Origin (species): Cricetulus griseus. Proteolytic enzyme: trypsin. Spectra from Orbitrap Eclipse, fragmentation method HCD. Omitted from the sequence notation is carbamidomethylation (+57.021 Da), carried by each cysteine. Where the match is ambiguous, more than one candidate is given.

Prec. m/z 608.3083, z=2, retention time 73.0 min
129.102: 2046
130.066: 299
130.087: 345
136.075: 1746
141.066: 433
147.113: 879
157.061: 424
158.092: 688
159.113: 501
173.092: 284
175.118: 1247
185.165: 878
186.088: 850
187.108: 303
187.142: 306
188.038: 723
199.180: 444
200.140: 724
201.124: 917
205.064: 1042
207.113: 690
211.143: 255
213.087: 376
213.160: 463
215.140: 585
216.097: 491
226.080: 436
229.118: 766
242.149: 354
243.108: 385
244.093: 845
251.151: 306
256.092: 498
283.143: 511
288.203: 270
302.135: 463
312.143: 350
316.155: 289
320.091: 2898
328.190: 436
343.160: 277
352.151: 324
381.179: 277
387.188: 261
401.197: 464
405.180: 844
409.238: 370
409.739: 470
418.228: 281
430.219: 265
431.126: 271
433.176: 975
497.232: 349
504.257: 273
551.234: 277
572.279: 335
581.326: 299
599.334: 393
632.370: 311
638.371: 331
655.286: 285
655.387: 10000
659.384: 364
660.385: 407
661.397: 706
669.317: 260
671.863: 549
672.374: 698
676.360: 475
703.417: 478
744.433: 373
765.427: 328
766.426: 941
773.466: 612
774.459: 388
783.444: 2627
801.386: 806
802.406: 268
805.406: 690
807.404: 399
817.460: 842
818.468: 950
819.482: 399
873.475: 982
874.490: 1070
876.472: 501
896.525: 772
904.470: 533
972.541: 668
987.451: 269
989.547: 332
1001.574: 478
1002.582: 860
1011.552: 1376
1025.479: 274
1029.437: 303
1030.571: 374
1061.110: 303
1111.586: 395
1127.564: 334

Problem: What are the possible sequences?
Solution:
1) GM(ox)DLQPGNVLR	99%

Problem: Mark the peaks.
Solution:
- 141.066: b2-CH4SO
- 158.092: y1-NH3
- 175.118: y1
- 205.064: b2
- 256.092: b3-CH4SO
- 288.203: y2
- 320.091: b3
- 405.180: a4
- 433.176: b4
- 497.232: b5-CH4SO
- 638.371: y6-NH3
- 655.387: y6
- 766.426: y7-NH3
- 783.444: y7
- 896.525: y8
- 1011.552: y9